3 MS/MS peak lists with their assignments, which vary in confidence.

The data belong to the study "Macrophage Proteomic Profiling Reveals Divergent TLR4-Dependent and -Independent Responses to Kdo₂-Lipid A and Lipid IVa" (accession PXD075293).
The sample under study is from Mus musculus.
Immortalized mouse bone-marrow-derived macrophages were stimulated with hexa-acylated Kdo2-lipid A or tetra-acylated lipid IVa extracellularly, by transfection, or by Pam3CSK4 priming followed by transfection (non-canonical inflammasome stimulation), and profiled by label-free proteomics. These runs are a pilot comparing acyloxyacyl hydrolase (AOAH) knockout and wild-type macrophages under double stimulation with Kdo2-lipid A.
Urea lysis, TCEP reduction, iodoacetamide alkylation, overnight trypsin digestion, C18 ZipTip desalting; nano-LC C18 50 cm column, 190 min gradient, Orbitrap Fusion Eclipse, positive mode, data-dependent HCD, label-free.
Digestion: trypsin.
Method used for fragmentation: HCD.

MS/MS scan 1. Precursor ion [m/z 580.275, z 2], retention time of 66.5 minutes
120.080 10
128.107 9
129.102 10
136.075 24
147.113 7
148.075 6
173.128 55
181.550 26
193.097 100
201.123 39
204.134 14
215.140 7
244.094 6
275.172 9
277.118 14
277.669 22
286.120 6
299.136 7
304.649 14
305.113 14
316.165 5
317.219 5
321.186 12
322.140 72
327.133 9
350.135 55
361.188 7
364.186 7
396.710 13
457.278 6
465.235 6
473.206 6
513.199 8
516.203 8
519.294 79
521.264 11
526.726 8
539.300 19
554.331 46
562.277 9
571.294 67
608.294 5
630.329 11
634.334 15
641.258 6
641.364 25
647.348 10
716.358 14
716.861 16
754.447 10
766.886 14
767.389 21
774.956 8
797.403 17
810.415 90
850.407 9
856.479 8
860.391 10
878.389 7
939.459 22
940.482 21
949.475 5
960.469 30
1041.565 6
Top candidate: [+57.0215]-YEYQPFAGK (moderate, 80%)
Ion assignments: 147.113 -> y1, 204.134 -> y2, 275.172 -> y3, 519.294 -> y5, 647.348 -> y6, 810.415 -> y7, 939.459 -> y8, 350.135 -> b2, 513.199 -> b3, 641.258 -> b4, 129.102 -> y1-H2O, 630.329 -> y6-NH3, 193.097 -> a1, 322.140 -> a2, 316.165 -> int. PFA, 120.080 -> immonium F, 136.075 -> immonium Y

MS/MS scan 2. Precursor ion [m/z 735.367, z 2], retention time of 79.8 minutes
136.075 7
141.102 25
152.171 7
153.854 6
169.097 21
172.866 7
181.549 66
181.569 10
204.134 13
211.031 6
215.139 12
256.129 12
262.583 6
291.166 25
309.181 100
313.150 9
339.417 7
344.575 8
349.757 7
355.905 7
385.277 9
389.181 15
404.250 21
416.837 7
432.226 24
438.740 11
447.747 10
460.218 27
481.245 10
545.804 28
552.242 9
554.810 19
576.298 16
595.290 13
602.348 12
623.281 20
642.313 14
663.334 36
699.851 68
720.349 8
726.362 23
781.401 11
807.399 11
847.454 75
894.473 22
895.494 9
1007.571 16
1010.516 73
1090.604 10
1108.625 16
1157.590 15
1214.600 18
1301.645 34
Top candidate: APSGFYIASGDISGK (very strong, 99%)
Formula: C66H100N16O22; Bond coverage: 11 of 14; Organism: Mus musculus; Stretches of unproven order: I7-A8, G10-D11, G14-K15
Ion assignments: 204.134 -> y2, 291.166 -> y3, 404.250 -> y4, 576.298 -> y6, 663.334 -> y7, 847.454 -> y9, 1010.516 -> y10, 1157.590 -> y11, 1214.600 -> y12, 1301.645 -> y13, 699.851 -> y14 2+, 169.097 -> b2, 256.129 -> b3, 313.150 -> b4, 460.218 -> b5, 623.281 -> b6, 807.399 -> b8, 642.313 -> y13-H2O 2+, 141.102 -> a2, 432.226 -> a5, 595.290 -> a6, 726.362 -> p-H2O 2+, 389.181 -> int. PSGF, 481.245 -> int. GFYI, 552.242 -> int. PSGFY, 136.075 -> immonium Y

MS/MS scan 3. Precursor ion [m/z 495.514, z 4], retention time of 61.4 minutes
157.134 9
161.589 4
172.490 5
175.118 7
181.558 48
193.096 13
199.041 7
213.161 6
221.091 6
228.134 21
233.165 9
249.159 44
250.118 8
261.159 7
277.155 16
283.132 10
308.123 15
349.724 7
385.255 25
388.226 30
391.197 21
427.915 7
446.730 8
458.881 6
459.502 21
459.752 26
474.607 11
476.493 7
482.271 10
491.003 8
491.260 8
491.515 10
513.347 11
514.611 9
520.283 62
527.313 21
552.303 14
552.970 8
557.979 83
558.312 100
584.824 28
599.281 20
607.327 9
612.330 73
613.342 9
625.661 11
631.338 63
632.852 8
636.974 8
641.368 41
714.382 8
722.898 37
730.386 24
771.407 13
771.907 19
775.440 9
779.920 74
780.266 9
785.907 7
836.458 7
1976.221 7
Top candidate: SGYINYLDKNNPSKPLR (very strong, 99%)
Formula: C88H139N25O27; Bond coverage: 11 of 16; Organism: Mus musculus; Stretches of unproven order: K9-S13, P15-L16
Ion assignments: 175.118 -> y1, 385.255 -> y3, 513.347 -> y4, 527.313 -> y9 2+, 584.824 -> y10 2+, 641.368 -> y11 2+, 427.915 -> y11 3+, 722.898 -> y12 2+, 482.271 -> y12 3+, 779.920 -> y13 2+, 520.283 -> y13 3+, 836.458 -> y14 2+, 557.979 -> y14 3+, 612.330 -> y15 3+, 459.502 -> y15 4+, 631.338 -> y16 3+, 308.123 -> b3, 632.852 -> y11-NH3 2+, 714.382 -> y12-NH3 2+, 771.407 -> y13-NH3 2+, 491.260 -> p-NH3 4+, 193.096 -> int. GY-CO, 221.091 -> int. GY, 228.134 -> int. IN, 249.159 -> int. YI-CO, 277.155 -> int. YI, 391.197 -> int. YIN, 459.752 -> y15 4+ M+1, 491.515 -> p-NH3 4+ M+1, 558.312 -> y14 3+ M+1, 771.907 -> y13-NH3 2+ M+1